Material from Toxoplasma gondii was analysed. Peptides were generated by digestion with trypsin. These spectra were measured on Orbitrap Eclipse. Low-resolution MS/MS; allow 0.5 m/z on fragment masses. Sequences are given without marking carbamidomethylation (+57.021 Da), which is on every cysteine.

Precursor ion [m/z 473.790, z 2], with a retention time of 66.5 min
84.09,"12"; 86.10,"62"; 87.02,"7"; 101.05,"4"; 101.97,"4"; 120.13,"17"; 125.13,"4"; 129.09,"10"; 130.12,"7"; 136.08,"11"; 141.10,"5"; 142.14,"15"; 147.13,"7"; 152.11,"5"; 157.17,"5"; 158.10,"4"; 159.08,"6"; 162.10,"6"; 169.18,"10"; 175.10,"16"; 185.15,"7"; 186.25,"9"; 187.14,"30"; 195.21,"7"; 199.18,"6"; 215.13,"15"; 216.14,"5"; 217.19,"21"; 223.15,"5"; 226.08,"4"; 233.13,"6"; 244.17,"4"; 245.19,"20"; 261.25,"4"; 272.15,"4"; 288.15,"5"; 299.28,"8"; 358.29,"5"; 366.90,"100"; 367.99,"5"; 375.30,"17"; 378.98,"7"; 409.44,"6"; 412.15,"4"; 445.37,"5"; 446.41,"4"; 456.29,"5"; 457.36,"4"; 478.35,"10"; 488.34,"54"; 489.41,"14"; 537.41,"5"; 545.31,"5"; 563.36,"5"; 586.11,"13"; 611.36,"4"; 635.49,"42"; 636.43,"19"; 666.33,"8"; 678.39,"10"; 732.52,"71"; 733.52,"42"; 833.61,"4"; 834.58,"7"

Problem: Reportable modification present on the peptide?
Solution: No modification to report.

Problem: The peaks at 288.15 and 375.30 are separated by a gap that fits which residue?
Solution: Measured gap 87.15 versus residue mass 87.03: a match to serine (S).

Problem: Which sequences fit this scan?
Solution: {"LTPFLSIR": "99%"}

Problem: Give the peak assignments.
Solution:
- 120.13: imm. F
- 157.17: y1-H2O
- 175.10: y1
- 187.14: a2
- 215.13: b2
- 288.15: y2
- 366.90: y6²⁺
- 375.30: y3
- 488.34: y4
- 489.41: y4 iso1
- 635.49: y5
- 636.43: y5 iso1
- 732.52: y6
- 733.52: y6 iso1
- 833.61: y7

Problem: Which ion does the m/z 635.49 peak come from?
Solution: Ion y5 is the peak at m/z 635.49: the last 5 residues (FLSIR), charge 1+.

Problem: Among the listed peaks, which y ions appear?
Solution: y1, y2, y3, y4, y5, y6 and y7.

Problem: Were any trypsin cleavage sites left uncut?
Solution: No, none.